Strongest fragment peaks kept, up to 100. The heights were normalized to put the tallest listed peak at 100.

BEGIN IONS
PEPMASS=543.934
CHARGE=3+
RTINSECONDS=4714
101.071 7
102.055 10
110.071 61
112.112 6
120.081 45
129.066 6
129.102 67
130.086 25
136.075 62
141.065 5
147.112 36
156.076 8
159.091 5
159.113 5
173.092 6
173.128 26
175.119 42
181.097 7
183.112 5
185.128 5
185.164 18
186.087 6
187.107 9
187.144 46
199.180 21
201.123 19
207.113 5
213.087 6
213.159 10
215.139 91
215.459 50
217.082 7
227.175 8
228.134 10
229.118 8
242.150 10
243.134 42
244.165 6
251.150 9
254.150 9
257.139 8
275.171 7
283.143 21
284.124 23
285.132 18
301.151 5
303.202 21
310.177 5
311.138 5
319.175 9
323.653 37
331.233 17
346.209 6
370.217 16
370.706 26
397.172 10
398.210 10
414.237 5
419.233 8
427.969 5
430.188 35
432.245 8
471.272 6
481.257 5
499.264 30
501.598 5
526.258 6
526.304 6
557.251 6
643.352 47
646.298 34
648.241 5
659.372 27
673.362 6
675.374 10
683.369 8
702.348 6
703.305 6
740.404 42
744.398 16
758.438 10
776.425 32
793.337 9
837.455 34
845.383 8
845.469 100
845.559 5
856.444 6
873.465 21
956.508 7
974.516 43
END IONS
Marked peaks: y1 +R at 175.119, y6 at 643.352, y7 +P at 740.404, y7++ at 370.706, y8 +P at 837.455, y8++ at 419.233, b2 +HF at 285.132, b4 +TI at 499.264, b5 +M(+15.99) at 646.298, b5++ at 323.653, b6 +M(+15.99) at 793.337, b6++ at 397.172, b4-H2O at 481.257, a2 at 257.139, a4 at 471.272, H immonium at 110.071, F immonium at 120.081
Suggested sequence: HFTIM(+15.99)M(+15.99)PPPNVTGR
Match probability: 0.99
Modifications: oxidation on M5 and oxidation on M6
Molecular formula: C71H112N20O20S2
Share of listed intensity explained: 28%
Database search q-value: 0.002
Residues whose order the peaks leave open: H1-F2, T3-I4, P9-G13

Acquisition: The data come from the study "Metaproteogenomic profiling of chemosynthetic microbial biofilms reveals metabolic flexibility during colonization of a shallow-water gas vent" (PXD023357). Conditions of this sample: organism: microbial mat metagenome (Epsilon- and Gammaproteobacteria); material: filamentous microbial biofilm; setting: shallow-water marine gas vent, about 3 m depth; extract: total protein, Laemmli buffer and urea, in-gel trypsin digest; method: label-free nanoLC-MS/MS, C18, Q Exactive HF, data-dependent acquisition. Protease used: trypsin.